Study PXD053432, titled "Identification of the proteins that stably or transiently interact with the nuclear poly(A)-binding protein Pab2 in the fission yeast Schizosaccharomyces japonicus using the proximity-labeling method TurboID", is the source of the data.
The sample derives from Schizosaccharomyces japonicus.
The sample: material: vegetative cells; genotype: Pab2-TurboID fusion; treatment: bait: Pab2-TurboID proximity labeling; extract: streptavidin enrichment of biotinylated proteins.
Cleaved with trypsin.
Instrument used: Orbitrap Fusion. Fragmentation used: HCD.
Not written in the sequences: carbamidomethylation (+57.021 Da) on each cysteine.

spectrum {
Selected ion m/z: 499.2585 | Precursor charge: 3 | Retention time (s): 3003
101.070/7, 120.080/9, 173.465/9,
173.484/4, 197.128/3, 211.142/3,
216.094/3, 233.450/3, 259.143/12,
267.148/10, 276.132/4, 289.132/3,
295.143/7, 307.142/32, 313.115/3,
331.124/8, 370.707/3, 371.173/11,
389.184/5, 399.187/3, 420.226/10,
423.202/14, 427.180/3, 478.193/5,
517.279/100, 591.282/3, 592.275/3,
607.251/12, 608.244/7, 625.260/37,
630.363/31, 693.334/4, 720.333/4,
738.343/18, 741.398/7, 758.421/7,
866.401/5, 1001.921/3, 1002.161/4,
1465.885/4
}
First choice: FFQSDIQLPLCK
Confidence in the match: 99%
Competing matches: none found
Modifications: only the fixed ones
Elemental formula: C69H106N16O19S
Monoisotopic mass: 1494.7541 Da
Precursor mass error: -0.3 ppm
Share of listed intensity explained: 85%
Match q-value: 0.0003
Protein match: Poly(A) binding protein Nab2 (nab2, B6K495)
Residues: 164-175
Species: Schizosaccharomyces japonicus
Observed mass: 1494.754 Da
Order taken from the database: S4-D5, C11-K12
Peak labels: 517.279 [y4], 625.260 [b5], 307.142 [y2], 630.363 [y5], 738.343 [b6], 423.202 [b3], 607.251 [b5-H2O], 259.143 [y4++], 371.173 [internal PLC], 267.148 [a2], 420.226 [y3], 120.080 [imm F], 331.124 [internal QSD], 758.421 [y6], 101.070 [imm Q], 741.398 [y6-NH3], 295.143 [b2], 478.193 [internal FQSD], 866.401 [b7], 720.333 [b6-H2O], 276.132 [internal FQ], 289.132 [y2-H2O], 211.142 [internal LP], 313.115 [internal QSD-H2O]